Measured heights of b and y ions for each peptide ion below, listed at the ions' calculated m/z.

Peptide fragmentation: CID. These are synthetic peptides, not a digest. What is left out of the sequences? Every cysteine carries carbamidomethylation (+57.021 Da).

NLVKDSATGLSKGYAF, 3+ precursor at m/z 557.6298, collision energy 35
166.086	8	y1
228.134	5	b2
228.152	5	b4++
237.123	4	y2
293.155	1	y5++
327.203	5	b3
329.182	1	b6++
364.701	1	b7++
393.213	5	y7++
400.187	1	y3
415.224	4	b8++
421.724	4	y8++
455.298	1	b4
457.208	4	y4
472.248	9	y9++
500.277	9	b10++
507.766	4	y10++
543.793	12	b11++
551.282	20	y11++
585.303	5	y5
607.841	4	b12++
608.796	4	y12++
657.357	1	b6
672.335	19	y6
717.883	12	b14++
722.378	33	y14++
728.394	6	b7
753.402	100	b15++
778.920	4	y15++
785.419	6	y7
829.441	3	b8
842.441	5	y8
886.463	2	b9
943.488	1	y9
999.547	1	b10
1086.579	1	b11

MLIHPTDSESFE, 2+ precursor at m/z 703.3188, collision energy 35
245.132	4	b2
295.129	36	y2
347.191	1	b6++
358.216	4	b3
382.161	14	y3
448.221	1	b8++
495.275	20	b4
511.203	4	y4
512.742	5	b9++
556.258	20	b10++
581.257	5	y10++
592.328	3	b5
598.235	14	y5
629.792	48	b11++
637.799	11	y11++
693.375	13	b6
713.262	1	y6
808.402	19	b7
814.310	1	y7
895.434	10	b8
911.363	28	y8
1024.477	70	b9
1048.422	15	y9
1111.509	100	b10
1161.506	10	y10
1258.577	52	b11
1274.590	3	y11

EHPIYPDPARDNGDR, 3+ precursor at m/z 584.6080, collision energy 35
174.087	1	y3++
175.119	1	y1
231.109	1	y4++
239.126	1	b4++
267.109	7	b2
290.146	1	y2
320.658	1	b5++
347.167	1	y3
364.162	1	b3
369.184	1	b6++
402.191	1	y7++
426.698	1	b7++
450.718	43	y8++
461.210	2	y4
475.224	1	b8++
477.246	1	b4
508.231	1	y9++
556.758	9	y10++
576.237	4	y5
638.289	7	y11++
640.309	1	b5
646.307	1	b11++
694.831	3	y12++
703.328	1	b12++
732.338	1	y6
737.362	1	b6
743.358	100	y13++
789.353	2	b14++
803.375	1	y7
811.887	1	y14++
852.389	6	b7
900.428	1	y8
949.441	1	b8
1015.455	1	y9
1020.479	1	b9
1112.508	1	y10

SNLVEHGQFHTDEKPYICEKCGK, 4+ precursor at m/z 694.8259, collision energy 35
202.082	13	b2
204.134	2	y2
246.634	2	y4++
261.116	4	y6+++
311.155	2	y5++
315.166	34	b3
353.165	2	y8+++
364.165	13	y3
369.182	19	b7++
385.516	7	y9+++
391.170	5	y6++
414.235	9	b4
417.535	6	b11+++
428.214	2	y10+++
433.212	3	b8++
447.712	6	y7++
455.878	7	b12+++
471.228	2	y11+++
492.260	9	y4
509.571	25	y12+++
529.244	9	y8++
541.590	9	b14+++
543.253	14	y13+++
543.277	14	b5
573.941	6	b15+++
575.275	31	b10++
577.770	57	y9++
621.302	18	y5
625.799	8	b11++
628.295	20	b16+++
637.962	25	y15+++
641.818	33	y10++
665.990	38	b17+++
680.336	37	b6
680.649	37	y16+++
683.313	71	b12++
699.656	2	y17+++
706.339	29	y11++
719.334	5	b18+++
737.358	11	b7
747.834	13	b13++
762.348	6	b19+++
781.333	25	y6
788.356	100	y19+++
805.046	22	b20+++
811.882	26	b14++
814.376	75	y13++
858.390	10	b21+++
865.416	16	b8
877.397	21	b22+++
882.906	13	y14++
894.417	17	y7
897.088	7	y22+++
941.940	5	b16++
956.440	12	y15++
1012.485	13	b9
1020.469	5	y16++
1048.980	20	y17++
1057.480	3	y8
1078.497	5	b18++
1117.510	6	y18++
1143.018	2	b19++
1149.544	1	b10
1154.533	24	y9
1182.031	2	y19++
1282.628	1	y10
1287.081	1	b21++
1365.618	1	b12
1411.671	1	y11
1494.661	1	b13

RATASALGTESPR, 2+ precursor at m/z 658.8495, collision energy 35
272.172	14	y2
329.193	21	b3
359.204	30	y3
380.203	3	y7++
400.230	14	b4
415.230	14	b9++
459.238	16	y9++
479.751	4	b10++
487.262	30	b5
488.246	100	y4
523.267	15	b11++
545.280	7	y11++
558.299	44	b6
580.799	8	y12++
589.294	10	y5
646.315	7	y6
671.383	11	b7
728.405	7	b8
759.400	4	y7
829.453	8	b9
830.437	12	y8
917.469	6	y9
958.495	34	b10
988.506	10	y10
1045.527	22	b11
1089.553	10	y11
1160.591	20	y12

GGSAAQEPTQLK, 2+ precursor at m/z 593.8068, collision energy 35
202.082	2	b3
260.197	12	y2
273.119	7	b4
344.156	23	b5
358.203	1	y6++
388.255	6	y3
422.232	4	y7++
457.751	1	y8++
472.215	20	b6
489.303	3	y4
493.269	11	y9++
536.785	11	y10++
565.296	5	y11++
586.356	100	y5
601.258	12	b7
698.310	4	b8
715.398	77	y6
799.358	5	b9
843.457	78	y7
914.494	48	y8
927.417	23	b10
985.531	4	y9
1040.501	27	b11
1072.563	1	y10